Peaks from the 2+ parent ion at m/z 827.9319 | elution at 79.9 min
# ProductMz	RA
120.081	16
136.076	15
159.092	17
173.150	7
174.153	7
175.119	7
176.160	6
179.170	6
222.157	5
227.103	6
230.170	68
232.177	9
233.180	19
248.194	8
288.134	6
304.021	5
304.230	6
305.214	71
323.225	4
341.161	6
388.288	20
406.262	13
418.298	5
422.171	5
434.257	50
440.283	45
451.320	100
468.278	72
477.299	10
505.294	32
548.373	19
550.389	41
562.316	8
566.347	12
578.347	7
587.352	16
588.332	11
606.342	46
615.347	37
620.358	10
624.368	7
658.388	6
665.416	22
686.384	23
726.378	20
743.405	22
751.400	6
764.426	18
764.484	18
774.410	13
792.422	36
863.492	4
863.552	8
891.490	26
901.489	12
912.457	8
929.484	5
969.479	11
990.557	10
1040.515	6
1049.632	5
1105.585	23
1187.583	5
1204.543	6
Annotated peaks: 451.32 = y1 | 566.35 = y2 | 726.38 = y3 | 912.46 = y4 | 969.48 = y5 | 1040.52 = y6 | 1187.58 = y7 | 468.28 = b1 | 615.35 = b2 | 686.38 = b3 | 743.41 = b4 | 929.48 = b5 | 1204.54 = b7 | 440.28 = a1 | 587.35 = a2 | 658.39 = a3 | 901.49 = a5 | 120.08 = Imm-F | 136.08 = Imm-Y | 159.09 = Imm-W | 305.21 = whole tag
Assignment: (tmtpro)-YFAGWC(cam)DK(tmtpro) (confidence 99%)
PTMs: a TMTpro tag on the N-terminus, carbamidomethylation on C6 and a TMTpro tag on K8
Molecular formula: C65[13C]14H113N13[15N]4O19S
Theoretical neutral mass: 1653.8470 Da
Mass error: +1.3 ppm
Share of listed intensity explained: 45%
Measured neutral mass: 1653.849 Da
Order not shown by the fragments: none
Looks chimeric with: (tmtpro)-EATWVVDVK(tmtpro), charge 2, m/z 827.99; its peaks: 505.29 = b2 | 550.39 = y2 | 606.34 = b3 | 665.42 = y3 | 764.48 = y4 | 792.42 = b4 | 863.55 = y5 | 891.49 = b5 | 990.56 = b6 | 1049.63 = y6 | 1105.59 = b7

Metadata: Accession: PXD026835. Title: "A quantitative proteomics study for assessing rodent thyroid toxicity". Taxon: Rattus norvegicus. Digest: trypsin. Instrument: Q Exactive HF; fragmentation: HCD.